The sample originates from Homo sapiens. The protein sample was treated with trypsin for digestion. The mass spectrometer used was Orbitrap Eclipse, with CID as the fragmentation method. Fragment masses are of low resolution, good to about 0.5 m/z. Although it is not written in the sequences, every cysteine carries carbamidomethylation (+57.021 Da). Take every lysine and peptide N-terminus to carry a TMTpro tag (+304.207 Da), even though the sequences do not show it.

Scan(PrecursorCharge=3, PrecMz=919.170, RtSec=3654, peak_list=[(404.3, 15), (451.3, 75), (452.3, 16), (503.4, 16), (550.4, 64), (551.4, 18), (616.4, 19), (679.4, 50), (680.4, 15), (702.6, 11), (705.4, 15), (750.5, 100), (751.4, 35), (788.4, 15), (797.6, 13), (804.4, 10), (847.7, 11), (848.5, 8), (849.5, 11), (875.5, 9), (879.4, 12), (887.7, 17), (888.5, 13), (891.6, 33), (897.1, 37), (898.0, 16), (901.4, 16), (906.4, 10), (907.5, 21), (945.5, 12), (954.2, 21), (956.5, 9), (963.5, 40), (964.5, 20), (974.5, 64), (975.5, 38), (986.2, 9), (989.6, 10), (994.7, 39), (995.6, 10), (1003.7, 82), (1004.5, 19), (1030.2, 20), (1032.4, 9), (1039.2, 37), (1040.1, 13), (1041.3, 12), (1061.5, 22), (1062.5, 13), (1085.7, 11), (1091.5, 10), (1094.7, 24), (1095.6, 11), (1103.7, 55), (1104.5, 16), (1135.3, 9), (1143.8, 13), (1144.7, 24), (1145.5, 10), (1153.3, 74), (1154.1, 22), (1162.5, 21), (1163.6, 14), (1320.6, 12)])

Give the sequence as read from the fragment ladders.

At charge 3+, a precursor m/z of 919.170 gives a neutral mass of 2754.488 Da.

Series: y; read from: C-terminus; start: water plus a proton (19.018):
y1 451.3: +432.3 = K(+304.21)
y2 550.4: +99.1 = V
y3 679.4: +129.0 = E
y4 750.5: +71.1 = A
y5 849.5: +99.0 = V
y6 906.4: +56.9 = G
y7 963.5: +57.1 = G
y8 1091.5: +128.0 = Q
Going from the last y ion to the whole peptide (MH+): 1664.0 = residues left unassigned

b ladder, starting at 1.007 for a proton, read from the N-terminus:
b1 404.3: +403.3 = V with the terminal +304.21
b2 503.4: +99.1 = V
b3 616.4: +113.0 = L/I
b5 788.4: +172.0 = a mass that would fit A + T, or D + G
b6 875.5: +87.1 = S
b7 974.5: +99.0 = V
b8 1061.5: +87.0 = S
b9 1162.5: +101.0 = T

b 1162.5 plus y 1091.5 differs from the neutral mass plus two protons by 502.5 = residues left unassigned

Result: VVL<gap 172.0>SVST<gap 502.5>QGGVAEVK, incomplete where a mass is shown. Any L could be I.

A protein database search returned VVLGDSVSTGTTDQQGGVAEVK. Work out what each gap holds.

Gap 172.0 -> GD (172.048)
Gap 502.5 -> GTTDQ (502.202)
Calculated mass 2754.490 Da; observed 2754.488 Da.

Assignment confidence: high
Labelled peaks: y1 +K 451.3; y2 +V 550.4; y3 +E 679.4; y4 +A 750.5; y5 +V 849.5; y6 +G 906.4; y7 +G 963.5; y8 +Q 1091.5; y13 2+ 797.6; y15 2+ +ST 891.6; b1 +V 404.3; b2 +V 503.4; b3 +L 616.4; b5 +GD 788.4; b6 +S 875.5; b7 +V 974.5; b8 +S 1061.5; b9 +T 1162.5; b15 2+ 897.1; b17 2+ +GG 954.2; b18 2+ +V 1003.7; b19 2+ +A 1039.2; b20 2+ +E 1103.7; b21 2+ +V 1153.3; b7-H2O 956.5; b12-H2O 2+ 702.6; b18-H2O 2+ 994.7; b19-H2O 2+ 1030.2; b20-H2O 2+ 1094.7; y1 M+1 452.3; y2 M+1 551.4; y3 M+1 680.4; y4 M+1 751.4; y7 M+1 964.5; b7 M+1 975.5; b8 M+1 1062.5; b9 M+1 1163.6